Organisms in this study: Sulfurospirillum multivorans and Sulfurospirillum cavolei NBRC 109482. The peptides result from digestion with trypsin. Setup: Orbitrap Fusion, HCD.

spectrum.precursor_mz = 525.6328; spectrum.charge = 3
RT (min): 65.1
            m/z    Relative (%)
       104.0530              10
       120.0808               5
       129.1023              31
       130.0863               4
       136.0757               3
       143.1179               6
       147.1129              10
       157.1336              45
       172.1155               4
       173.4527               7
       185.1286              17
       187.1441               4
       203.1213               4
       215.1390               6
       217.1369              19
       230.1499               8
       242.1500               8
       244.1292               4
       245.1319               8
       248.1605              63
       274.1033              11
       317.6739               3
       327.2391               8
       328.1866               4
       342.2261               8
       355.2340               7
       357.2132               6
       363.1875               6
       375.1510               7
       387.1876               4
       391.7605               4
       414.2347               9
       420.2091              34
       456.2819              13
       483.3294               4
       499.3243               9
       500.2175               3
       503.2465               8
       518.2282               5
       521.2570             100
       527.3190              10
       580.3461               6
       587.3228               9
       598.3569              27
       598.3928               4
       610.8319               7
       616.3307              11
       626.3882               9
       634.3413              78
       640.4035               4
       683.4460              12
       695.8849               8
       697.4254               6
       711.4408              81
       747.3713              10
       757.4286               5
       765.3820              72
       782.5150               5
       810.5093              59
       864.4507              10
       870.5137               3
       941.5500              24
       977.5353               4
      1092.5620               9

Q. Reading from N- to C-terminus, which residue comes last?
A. K = lysine.

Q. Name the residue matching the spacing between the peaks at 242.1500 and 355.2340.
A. The gap amounts to 113.0840; the matching residue is leucine or isoleucine (L/I) at residue mass 113.0841.

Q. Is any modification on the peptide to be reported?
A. No modification to report.

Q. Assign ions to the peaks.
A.
147.1129 y1 +K
248.1605 y2 +T
363.1875 y3 +D
420.2091 y4 +G
521.2570 y5 +T
634.3413 y6 +L
317.6739 y6(2+)
765.3820 y7 +M
864.4507 y8 +V
977.5353 y9 +I
1092.5620 y10 +D
610.8319 y11(2+) +K
695.8849 y13(2+) +GI
185.1286 b2 +AL
242.1500 b3 +G
355.2340 b4 +I
483.3294 b5 +K
598.3569 b6 +D
711.4408 b7 +I
810.5093 b8 +V
941.5500 b9 +M
129.1023 y1-18
130.0863 y1-17
230.1499 y2-18
503.2465 y5-18
616.3307 y6-18
747.3713 y7-18
580.3461 b6-18
157.1336 a2
327.2391 a4
683.4460 a7
782.5150 a8
187.1441 internal LT-28
215.1390 internal LT
217.1369 internal ML-28
244.1292 internal KD
245.1319 internal ML
274.1033 internal TGD
328.1866 internal DIV
357.2132 internal IKD
375.1510 internal TGDT
387.1876 internal LTGD
414.2347 internal GIKD
456.2819 internal KDIV
104.0530 immonium M

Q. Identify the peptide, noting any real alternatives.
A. ALGIKDIVMLTGDTK
Estimated confidence: near certain, 99%

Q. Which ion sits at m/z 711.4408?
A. m/z 711.4408 is identified as b7, representing the first 7 residues (ALGIKDI), charge 1+.

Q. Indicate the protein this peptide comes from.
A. P-type Zn(2+) transporter (SMUL_1016, A0AA86E1Y7, Sulfurospirillum multivorans), residues 498 to 512.

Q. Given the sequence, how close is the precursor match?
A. Referenced to the computed m/z of 525.6323, the error is +1.0 ppm.